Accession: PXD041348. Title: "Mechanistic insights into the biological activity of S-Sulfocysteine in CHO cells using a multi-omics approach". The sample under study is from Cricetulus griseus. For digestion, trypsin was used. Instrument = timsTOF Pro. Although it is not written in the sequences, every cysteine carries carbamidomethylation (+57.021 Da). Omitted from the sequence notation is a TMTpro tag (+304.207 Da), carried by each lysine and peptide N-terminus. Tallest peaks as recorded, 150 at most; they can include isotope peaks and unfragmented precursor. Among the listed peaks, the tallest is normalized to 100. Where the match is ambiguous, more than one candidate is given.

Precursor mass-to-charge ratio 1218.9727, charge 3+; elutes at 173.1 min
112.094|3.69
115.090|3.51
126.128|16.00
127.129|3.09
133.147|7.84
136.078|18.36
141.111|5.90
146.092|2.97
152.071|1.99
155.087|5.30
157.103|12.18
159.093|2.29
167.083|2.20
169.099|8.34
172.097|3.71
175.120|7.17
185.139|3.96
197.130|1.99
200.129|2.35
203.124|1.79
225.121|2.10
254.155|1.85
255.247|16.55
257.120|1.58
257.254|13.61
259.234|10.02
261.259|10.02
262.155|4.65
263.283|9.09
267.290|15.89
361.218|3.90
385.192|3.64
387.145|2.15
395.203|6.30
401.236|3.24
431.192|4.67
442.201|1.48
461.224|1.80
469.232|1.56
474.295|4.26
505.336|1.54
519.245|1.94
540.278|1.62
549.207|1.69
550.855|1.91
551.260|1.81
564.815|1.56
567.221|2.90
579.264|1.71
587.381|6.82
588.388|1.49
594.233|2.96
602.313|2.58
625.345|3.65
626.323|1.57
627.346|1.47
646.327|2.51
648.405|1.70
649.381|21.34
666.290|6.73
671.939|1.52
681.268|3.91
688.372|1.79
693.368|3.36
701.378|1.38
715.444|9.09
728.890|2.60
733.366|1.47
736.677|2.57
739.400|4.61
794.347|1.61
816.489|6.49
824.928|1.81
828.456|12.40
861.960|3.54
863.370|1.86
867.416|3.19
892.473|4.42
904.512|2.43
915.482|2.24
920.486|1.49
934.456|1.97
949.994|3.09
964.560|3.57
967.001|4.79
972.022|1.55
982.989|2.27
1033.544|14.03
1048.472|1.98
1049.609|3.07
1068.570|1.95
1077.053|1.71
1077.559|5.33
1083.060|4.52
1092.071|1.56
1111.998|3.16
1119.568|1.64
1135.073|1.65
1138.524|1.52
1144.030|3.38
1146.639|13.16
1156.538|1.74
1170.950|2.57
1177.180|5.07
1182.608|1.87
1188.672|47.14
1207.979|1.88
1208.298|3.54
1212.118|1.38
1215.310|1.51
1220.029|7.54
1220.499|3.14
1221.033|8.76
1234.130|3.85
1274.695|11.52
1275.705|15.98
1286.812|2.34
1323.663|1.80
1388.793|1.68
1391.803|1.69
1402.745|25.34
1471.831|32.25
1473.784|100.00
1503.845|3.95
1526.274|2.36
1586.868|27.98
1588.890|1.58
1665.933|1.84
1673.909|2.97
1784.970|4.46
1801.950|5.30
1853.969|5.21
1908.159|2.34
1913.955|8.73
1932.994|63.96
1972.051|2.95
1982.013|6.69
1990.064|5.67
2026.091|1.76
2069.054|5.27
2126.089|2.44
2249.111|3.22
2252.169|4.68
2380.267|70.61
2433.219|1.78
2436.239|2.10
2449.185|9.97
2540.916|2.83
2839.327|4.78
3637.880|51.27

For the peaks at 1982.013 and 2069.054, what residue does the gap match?
Peak-to-peak difference 87.041; matches serine (S), residue mass 87.032.

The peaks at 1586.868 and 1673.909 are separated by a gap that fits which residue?
The peaks are 87.041 apart, matching serine (S) with residue mass 87.032.

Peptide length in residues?
Peptide length = 31 residues.

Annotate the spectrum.
reporter = 126.128, reporter = 127.129, reporter = 133.147, Imm-Y = 136.078, y(1) = 175.120, y(2) = 262.155, y(3) = 361.218, y(4) = 474.295, y(5) = 587.381, y(5) 13C = 588.388, b(4) = 649.381, y(6) = 715.444, y(7) = 816.489, y(14)-NH3^2 = 824.928, y(15)^2 = 861.960, b(7) = 904.512, y(17)-NH3^2 = 982.989, b(8) = 1033.544, y(19)-NH3^2 = 1083.060, b(9) = 1146.639, y(21)-NH3^2 = 1182.608, y(10) = 1188.672, b(10) = 1274.695, y(11) = 1275.705, y(12) = 1388.793, b(11) = 1402.745, b(12) = 1473.784, b(13) = 1586.868, b(14) = 1673.909, b(15) = 1801.950, y(16) = 1853.969, b(16) = 1932.994, y(17) = 1982.013, y(18) = 2069.054, b(19)-H2O = 2249.111, b(21)-H2O = 2449.185

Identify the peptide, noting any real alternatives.
SGSISPAELQQALSQMGYNLSPQFTQLLVSR
Reliability: near certain, 99%

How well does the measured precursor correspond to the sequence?
With a calculated m/z of 1218.9755, the error comes to -2.3 ppm.

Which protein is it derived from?
Peflin (Pef1, A0A9J7FEH8), residues 206 to 236.

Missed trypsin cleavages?
None.

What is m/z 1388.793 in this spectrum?
m/z 1388.793 is labelled y(12), which refers to the last 12 residues (LSPQFTQLLVSR), charge 1+.